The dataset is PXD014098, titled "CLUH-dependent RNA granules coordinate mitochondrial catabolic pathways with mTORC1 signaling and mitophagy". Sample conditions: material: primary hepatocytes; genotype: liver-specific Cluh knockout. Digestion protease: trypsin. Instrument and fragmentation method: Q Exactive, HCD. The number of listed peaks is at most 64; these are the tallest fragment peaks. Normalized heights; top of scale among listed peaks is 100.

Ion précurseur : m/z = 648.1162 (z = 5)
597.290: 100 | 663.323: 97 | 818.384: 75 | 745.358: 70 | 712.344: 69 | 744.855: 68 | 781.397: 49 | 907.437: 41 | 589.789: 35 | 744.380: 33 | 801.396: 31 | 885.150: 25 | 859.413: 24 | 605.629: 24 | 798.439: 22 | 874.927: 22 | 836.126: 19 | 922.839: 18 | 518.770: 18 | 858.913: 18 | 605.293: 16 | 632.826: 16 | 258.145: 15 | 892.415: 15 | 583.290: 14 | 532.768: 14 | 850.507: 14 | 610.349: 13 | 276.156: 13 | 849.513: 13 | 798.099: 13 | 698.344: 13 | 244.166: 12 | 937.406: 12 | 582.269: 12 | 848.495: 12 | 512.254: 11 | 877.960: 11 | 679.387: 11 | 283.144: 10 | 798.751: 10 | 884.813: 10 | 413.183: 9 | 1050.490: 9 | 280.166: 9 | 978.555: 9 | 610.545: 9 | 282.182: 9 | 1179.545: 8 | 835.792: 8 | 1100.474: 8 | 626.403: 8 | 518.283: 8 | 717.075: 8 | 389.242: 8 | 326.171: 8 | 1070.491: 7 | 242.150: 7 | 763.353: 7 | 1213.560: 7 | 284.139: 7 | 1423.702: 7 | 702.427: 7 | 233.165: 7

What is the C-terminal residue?
Lysine, i.e. K.

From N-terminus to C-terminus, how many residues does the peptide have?
A total of 26 residues.

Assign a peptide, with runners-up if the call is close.
GTISREHPWEVMPDLYFYRDPEEIEK
Reliability: 99%

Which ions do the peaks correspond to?
244.17 a3; 258.15 y2-H2O; 276.16 y2; 284.14 internal PW; 326.17 internal PDL; 389.24 y3; 413.18 internal PWE; 512.25 internal PWEV; 518.28 y4; 532.77 b9(2+); 582.27 internal FYRD; 589.79 y9(2+); 597.29 b10(2+); 605.29 y14(3+); 605.63 y14(3+)+i; 663.32 y10(2+); 712.34 b12(2+); 744.38 y6; 744.86 y11(2+); 745.36 y11(2+)+i; 781.40 b7; 801.40 y12(2+); 818.38 b14(2+); 858.91 y13(2+); 859.41 y7; 874.93 b15(2+); 907.44 y14(2+)

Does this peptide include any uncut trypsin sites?
Missed cleavage count: 2; located after R5 and R19.